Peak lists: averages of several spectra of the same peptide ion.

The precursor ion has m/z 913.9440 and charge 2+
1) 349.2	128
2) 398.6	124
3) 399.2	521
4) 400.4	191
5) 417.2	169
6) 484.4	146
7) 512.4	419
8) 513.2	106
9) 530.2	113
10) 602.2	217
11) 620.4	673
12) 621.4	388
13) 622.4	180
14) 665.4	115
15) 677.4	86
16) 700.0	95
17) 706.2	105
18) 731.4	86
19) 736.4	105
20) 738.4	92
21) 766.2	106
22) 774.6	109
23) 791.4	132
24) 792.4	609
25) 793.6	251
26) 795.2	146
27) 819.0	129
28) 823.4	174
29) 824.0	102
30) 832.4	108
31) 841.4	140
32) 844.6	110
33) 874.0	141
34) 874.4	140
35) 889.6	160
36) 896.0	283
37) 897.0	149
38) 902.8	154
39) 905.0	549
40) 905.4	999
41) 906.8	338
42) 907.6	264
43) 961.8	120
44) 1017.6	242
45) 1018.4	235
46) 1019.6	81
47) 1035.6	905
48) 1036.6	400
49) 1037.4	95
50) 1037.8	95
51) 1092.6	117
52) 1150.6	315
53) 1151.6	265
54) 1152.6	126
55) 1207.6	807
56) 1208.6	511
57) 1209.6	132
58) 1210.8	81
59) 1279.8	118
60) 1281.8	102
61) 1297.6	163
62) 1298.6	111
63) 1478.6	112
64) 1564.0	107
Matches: {"E[-18.0106]AFSLFDKDGDGTITTK": 0.99}
Calculated monoisotopic mass: 1825.8734 Da | Matched intensity: 54% | Bonds covered: 7 of 16 | Protein: Calmodulin (calm1a, Q6PI52) | Protein positions: 15-31 | Organism: Danio rerio | Residues whose order the peaks leave open: E1-S4, K8-G10, G12-I14, T15-K17
Annotated peaks: y3 349.2, y6 620.4, y10 1035.6, y11 1150.6, y12 1297.6, b4 417.2, b5 530.2, b6 677.4, b10 1092.6, b11 1207.6, b14 1478.6, b4-H2O 399.2, b5-H2O 512.4, y8 or b7 792.4, y10-H2O or b9-H2O 1017.6, prec-H2O++ 905.4, b4-H2O isotope 400.4, y10 isotope 1036.6, y11 isotope 1151.6, b11 isotope 1208.6, y12 isotope 1298.6

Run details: Derived from Danio rerio. Fragmentation was done with CID. Fragment masses are of low resolution, good to about 0.5 m/z.